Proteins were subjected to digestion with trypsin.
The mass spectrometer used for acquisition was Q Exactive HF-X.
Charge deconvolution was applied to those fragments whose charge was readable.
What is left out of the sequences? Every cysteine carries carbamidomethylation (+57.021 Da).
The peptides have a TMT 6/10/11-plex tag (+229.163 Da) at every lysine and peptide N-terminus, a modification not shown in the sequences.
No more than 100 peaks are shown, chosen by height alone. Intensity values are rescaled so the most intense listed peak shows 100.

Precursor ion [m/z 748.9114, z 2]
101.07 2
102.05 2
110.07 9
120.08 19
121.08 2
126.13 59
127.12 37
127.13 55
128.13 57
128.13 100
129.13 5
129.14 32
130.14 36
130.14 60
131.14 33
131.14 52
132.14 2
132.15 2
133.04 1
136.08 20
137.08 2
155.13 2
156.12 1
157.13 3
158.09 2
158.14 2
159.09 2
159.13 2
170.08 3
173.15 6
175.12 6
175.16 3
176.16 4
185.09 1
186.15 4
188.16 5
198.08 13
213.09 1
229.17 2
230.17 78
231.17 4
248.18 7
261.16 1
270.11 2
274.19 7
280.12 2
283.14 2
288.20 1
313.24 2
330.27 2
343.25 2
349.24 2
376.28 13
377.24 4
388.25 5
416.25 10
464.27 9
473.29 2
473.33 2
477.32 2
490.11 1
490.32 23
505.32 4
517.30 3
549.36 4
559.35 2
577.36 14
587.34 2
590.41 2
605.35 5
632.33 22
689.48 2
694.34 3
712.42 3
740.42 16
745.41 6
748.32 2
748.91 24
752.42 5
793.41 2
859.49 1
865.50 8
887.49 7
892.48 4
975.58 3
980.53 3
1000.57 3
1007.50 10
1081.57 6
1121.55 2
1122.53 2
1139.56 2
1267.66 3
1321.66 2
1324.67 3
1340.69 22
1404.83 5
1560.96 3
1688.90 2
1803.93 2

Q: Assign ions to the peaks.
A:
376.28 y1
490.32 y2
605.35 y3
752.42 y4
865.50 y5
980.53 y6
1081.57 y7
416.25 b1
517.30 b2
632.33 b3
745.41 b4
892.48 b5
1007.50 b6
1121.55 b7
473.29 y2-NH3
587.34 y3-H2O
388.25 a1
748.91 precursor²⁺
120.08 immonium F
159.09 immonium W
230.17 whole tag
126.13 reporter
127.12 reporter
127.13 reporter
128.13 reporter
128.13 reporter
129.13 reporter
129.14 reporter
130.14 reporter
130.14 reporter
131.14 reporter
131.14 reporter
121.08 immonium F+i
132.14 reporter+i
132.15 reporter+i
231.17 whole tag+i

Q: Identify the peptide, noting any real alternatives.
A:
* WTDLFDNK (very strong)

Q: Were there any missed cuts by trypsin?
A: Missed cleavages: none.

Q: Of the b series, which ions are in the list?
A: b1, b2, b3, b4, b5, b6 and b7.